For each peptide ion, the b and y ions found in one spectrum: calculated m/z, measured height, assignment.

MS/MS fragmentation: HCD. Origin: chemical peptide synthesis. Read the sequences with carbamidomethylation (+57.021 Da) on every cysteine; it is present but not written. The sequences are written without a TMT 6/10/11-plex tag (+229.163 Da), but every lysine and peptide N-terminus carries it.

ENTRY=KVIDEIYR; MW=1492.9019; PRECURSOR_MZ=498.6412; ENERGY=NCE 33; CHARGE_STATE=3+
175.119 : 50.0 [y_1]
294.218 : 25.0 [b_1++]
343.752 : 25.0 [b_2++]
400.294 : 25.0 [b_3++]
451.266 : 25.0 [y_3]
457.807 : 87.5 [b_4++]
522.329 : 100.0 [b_5++]
578.871 : 75.0 [b_6++]
580.309 : 50.0 [y_4]
660.402 : 37.5 [b_7++]
695.336 : 12.5 [y_5]

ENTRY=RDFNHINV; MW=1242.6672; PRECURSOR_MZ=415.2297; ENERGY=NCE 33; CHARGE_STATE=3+
118.086 : 3.0 [y_1]
232.129 : 6.0 [y_2]
251.153 : 3.0 [b_2++]
381.708 : 17.0 [b_4++]
450.238 : 100.0 [b_5++]
501.298 : 2.0 [b_2]
506.780 : 9.0 [b_6++]
563.801 : 10.0 [b_7++]
762.410 : 7.0 [b_4]
899.469 : 5.0 [b_5]

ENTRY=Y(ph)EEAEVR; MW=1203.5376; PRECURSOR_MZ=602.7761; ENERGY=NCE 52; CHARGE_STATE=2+
175.119 : 100.0 [y_1]
274.187 : 72.0 [y_2]
403.230 : 3.0 [y_3]
473.200 : 30.0 [b_1]
474.267 : 14.0 [y_4]
602.242 : 34.0 [b_2]
603.310 : 4.0 [y_5]
731.285 : 49.0 [b_3]
802.322 : 13.0 [b_4]
931.365 : 2.0 [b_5]